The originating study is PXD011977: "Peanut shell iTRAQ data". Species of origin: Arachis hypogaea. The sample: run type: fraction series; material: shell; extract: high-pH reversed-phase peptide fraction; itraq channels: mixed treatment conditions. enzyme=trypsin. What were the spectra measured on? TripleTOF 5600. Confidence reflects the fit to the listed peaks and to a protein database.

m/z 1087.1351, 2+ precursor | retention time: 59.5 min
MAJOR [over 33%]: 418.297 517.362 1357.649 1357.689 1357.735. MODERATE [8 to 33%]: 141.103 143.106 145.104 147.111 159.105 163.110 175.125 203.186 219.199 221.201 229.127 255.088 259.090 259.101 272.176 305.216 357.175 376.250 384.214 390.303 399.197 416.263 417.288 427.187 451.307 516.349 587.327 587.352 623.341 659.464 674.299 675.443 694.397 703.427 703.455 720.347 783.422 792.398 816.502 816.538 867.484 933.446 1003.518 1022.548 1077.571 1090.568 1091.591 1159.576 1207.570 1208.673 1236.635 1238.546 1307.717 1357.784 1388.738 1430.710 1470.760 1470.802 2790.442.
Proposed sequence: (+304.21)-IVWIPVVETWTEQLR [0.90]
Formula: C96[13C]7H161N24[15N]O26 | Calculated mass: 2172.2250 Da | Precursor mass error: +14.1 ppm | Intensity explained: 34% | Cleavages seen: 5 of 14 | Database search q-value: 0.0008
Marked peaks: 305.216 tag ion; 390.303 a1+; 416.263 y3+; 418.297 b1+; 517.362 b2+; 675.443 a3+; 703.455 b3+; 816.538 b4+; 1357.689 y11+; 1470.802 y12+